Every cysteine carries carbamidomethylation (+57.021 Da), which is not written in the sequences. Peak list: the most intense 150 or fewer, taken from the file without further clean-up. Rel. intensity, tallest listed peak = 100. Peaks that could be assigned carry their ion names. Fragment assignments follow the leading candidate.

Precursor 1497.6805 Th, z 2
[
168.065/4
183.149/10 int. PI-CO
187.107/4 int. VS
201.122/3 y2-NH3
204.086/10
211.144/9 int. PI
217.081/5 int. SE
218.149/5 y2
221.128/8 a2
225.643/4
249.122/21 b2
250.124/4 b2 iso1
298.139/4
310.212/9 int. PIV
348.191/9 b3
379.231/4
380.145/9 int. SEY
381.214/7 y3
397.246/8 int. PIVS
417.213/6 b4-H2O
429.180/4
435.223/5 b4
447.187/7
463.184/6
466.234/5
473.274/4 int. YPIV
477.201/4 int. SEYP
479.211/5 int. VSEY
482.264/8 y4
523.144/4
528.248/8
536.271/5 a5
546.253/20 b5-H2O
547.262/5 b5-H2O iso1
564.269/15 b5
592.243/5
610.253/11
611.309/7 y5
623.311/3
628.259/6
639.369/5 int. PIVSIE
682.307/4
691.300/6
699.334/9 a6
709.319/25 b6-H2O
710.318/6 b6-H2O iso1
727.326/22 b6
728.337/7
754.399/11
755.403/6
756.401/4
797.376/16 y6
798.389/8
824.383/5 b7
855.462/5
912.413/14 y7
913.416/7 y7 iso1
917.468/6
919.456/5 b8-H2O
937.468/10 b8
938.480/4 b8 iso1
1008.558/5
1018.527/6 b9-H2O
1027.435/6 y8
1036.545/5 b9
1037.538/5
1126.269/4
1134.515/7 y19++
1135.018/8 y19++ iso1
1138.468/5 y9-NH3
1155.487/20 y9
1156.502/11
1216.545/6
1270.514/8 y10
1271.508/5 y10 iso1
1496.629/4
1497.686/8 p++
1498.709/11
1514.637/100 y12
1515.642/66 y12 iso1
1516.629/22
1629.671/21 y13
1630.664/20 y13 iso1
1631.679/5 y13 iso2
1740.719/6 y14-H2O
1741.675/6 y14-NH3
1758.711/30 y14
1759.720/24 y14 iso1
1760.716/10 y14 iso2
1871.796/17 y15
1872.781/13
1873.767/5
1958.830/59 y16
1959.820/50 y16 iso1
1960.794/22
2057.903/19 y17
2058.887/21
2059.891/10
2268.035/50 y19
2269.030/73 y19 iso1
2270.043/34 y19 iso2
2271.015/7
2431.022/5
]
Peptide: TFVSEYPIVSIEDPFDQDDWETYAK
Chance of being right: 0.99
Mass error: -1.0 ppm
Explained intensity: 77%
Bonds covered: 21 of 24
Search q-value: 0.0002
Measured neutral mass: 2993.346 Da

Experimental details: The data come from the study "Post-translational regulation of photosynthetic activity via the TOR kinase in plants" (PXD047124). Organism: Nicotiana benthamiana. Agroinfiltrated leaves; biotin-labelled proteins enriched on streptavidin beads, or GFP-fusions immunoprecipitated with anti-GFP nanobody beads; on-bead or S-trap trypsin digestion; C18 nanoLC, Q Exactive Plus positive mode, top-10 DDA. Sample details: material: leaf; treatment: biotin labelling; time: 30 min; extract: streptavidin enrichment of biotinylated proteins. Peptides were produced with trypsin as the protease. MS/MS fragmentation: HCD.